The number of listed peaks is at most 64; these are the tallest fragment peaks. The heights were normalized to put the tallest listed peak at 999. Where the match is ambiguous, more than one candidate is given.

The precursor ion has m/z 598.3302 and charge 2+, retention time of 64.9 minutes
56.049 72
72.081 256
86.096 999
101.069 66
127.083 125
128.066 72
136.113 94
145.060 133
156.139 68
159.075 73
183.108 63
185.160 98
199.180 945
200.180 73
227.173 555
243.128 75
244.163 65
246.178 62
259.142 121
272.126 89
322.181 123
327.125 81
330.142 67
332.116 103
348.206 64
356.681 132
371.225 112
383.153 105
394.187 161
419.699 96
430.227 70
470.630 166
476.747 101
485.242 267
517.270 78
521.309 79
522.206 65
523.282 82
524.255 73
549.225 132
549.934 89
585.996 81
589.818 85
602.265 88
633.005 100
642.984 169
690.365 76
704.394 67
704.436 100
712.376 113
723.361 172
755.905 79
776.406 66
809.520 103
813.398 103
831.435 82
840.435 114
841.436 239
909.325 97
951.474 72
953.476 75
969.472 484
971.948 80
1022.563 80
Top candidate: LIEGALNYFR 98%
Molecular formula: C56H86N14O15; Theoretical neutral mass: 1194.6397 Da; Precursor mass error: +5.1 ppm; Intensity explained: 41%; Cleavages seen: 5 of 9; Protein: Dynamin-related protein 1E (L484_023896, W9RDK7); Protein positions: 411-420; Precursor neutral mass: 1194.646 Da
Annotated peaks:
* 322.18 = y2
* 485.24 = y3
* 712.38 = y5
* 840.44 = y7
* 969.47 = y8
* 227.17 = b2
* 951.47 = y8-H2O
* 199.18 = a2
* 589.82 = precursor-NH3++
* 86.10 = imm L/I

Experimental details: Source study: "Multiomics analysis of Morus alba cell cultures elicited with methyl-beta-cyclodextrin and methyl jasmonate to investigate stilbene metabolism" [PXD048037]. organism=Morus alba. Conditions of this sample: material: suspension culture cells; extract: total protein, phenol extraction, tryptic digest. Protein digestion was performed with trypsin. Peptides were fragmented with CID and the spectra were recorded on 6550 iFunnel Q-TOF LC/MS.